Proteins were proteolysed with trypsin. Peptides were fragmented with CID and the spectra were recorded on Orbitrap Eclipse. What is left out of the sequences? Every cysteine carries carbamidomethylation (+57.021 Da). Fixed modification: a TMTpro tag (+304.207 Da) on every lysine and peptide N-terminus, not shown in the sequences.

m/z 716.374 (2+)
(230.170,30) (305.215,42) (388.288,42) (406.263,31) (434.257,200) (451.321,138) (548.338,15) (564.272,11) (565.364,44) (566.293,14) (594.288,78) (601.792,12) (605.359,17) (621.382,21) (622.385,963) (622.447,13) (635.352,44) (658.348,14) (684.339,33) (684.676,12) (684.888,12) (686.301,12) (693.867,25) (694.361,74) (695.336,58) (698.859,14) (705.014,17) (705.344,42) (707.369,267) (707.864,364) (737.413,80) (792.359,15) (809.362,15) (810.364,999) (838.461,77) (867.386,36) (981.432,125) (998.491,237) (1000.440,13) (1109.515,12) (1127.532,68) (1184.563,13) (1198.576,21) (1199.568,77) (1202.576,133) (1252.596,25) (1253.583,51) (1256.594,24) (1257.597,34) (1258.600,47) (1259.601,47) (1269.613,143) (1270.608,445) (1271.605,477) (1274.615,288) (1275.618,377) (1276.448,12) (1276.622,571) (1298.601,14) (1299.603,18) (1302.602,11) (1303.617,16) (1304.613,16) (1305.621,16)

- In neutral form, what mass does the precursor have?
  Taking the proton mass 1.00728 off the m/z and then multiplying by 2 gives 1430.733 Da.

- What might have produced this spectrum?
  ECTDGNK (confident)

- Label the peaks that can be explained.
  - whole tag, 305.215
- a1, 406.263
- b1, 434.257
- y1, 451.321
- y2-NH3, 548.338
- y2, 565.364
- a2, 566.293
- b2, 594.288
- y3-NH3, 605.359
- y3, 622.385
- b3, 695.336
- precursor-H2O^2, 707.369
- precursor-NH3^2, 707.864
- y4, 737.413
- b4-H2O, 792.359
- b4, 810.364
- y5, 838.461
- b5, 867.386
- b6, 981.432
- y6, 998.491

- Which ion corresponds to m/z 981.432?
  You are looking at b6 at m/z 981.432, which corresponds to the first 6 residues (ECTDGN), charge 1+.